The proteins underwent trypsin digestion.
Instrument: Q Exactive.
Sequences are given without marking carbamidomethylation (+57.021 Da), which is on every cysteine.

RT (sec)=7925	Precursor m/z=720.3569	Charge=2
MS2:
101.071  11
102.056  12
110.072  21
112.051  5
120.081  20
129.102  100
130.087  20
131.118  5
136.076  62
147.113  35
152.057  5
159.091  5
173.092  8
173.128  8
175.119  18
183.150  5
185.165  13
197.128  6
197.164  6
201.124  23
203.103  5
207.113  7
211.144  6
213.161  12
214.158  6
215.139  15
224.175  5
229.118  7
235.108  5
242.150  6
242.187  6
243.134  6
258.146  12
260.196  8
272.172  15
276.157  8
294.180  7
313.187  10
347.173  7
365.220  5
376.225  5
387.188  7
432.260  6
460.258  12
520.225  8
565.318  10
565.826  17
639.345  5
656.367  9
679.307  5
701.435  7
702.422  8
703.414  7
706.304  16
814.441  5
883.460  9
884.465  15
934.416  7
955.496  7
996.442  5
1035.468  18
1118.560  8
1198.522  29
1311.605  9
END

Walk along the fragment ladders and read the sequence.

A precursor at m/z 720.3569 with charge 2+ means a neutral mass of 1438.699 Da.

We read the y series from the C-terminus, starting from water plus a proton (19.018):
y1 147.113: +128.095 = K
y2 276.157: +129.044 = E
y4 520.225: +244.068 = possibly D + E
y5 706.304: +186.079 = W
y7 934.416: +228.112 = possibly D + L/I, or E + V, or M + P
y8 1035.468: +101.052 = T
y9 1198.522: +163.054 = Y
y10 1311.605: +113.083 = L/I
From the last y ion to the intact peptide (MH+): 128.10 = K

Result: KLYT(228.112 Da)W(244.068 Da)EK, incomplete where a mass is shown. Each L may be isoleucine.

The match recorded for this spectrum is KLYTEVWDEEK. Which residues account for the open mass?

- EV: calculated 228.111, observed 228.112
- DE: calculated 244.070, observed 244.068
The whole peptide comes to 1438.698 Da, against 1438.699 measured.

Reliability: 99%
Assignments: 147.113 y1 | 276.157 y2 | 520.225 y4 | 706.304 y5 | 934.416 y7 | 1035.468 y8 | 1198.522 y9 | 1311.605 y10 | 242.187 b2 | 129.102 y1-H2O | 130.087 y1-NH3 | 258.146 y2-H2O | 387.188 y3-H2O | 224.175 b2-H2O | 102.056 imm E | 136.076 imm Y | 159.091 imm W